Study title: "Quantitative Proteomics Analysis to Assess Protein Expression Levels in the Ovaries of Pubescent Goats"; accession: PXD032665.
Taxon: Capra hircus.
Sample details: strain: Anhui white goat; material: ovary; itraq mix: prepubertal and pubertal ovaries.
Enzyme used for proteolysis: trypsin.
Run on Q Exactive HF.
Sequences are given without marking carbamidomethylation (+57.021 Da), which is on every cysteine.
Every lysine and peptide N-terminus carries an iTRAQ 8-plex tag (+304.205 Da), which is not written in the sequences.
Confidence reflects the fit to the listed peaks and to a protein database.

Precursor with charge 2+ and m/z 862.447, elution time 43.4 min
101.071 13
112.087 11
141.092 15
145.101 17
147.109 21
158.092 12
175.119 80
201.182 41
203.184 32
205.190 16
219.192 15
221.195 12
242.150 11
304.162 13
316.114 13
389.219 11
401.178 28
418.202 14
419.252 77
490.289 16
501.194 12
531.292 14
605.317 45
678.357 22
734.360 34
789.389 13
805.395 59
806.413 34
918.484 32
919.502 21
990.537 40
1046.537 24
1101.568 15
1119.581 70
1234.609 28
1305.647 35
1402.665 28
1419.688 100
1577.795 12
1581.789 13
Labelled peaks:
y1+ +R 175.119
y2+ +E 304.162
y3+ +N 418.202
y4+ +I 531.292
y5+ +F 678.357
y6+ +Q 806.413
y7+ +I 919.502
y8+ +A 990.537
y9+ +E 1119.581
y10+ +D 1234.609
y11+ +A 1305.647
b1+ +N 419.252
b2+ +A 490.289
b3+ +D 605.317
b4+ +E 734.360
b5+ +A 805.395
b6+ +I 918.484
b7+ +Q 1046.537
y1-NH3+ 158.092
y3-NH3+ 401.178
y6-NH3+ 789.389
y9-H2O+ 1101.568
int(IQ) 242.150
int(ADE) 316.114
int(IQF) 389.219
imm(Q) 101.071
imm(R-NH3) 112.087
Candidate peptides:
1) NADEAIQFINER (0.99)
Modifications: only the fixed ones; Formula: C67[13C]7H118N21[15N]O25; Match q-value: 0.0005; Neutral mass: 1722.879 Da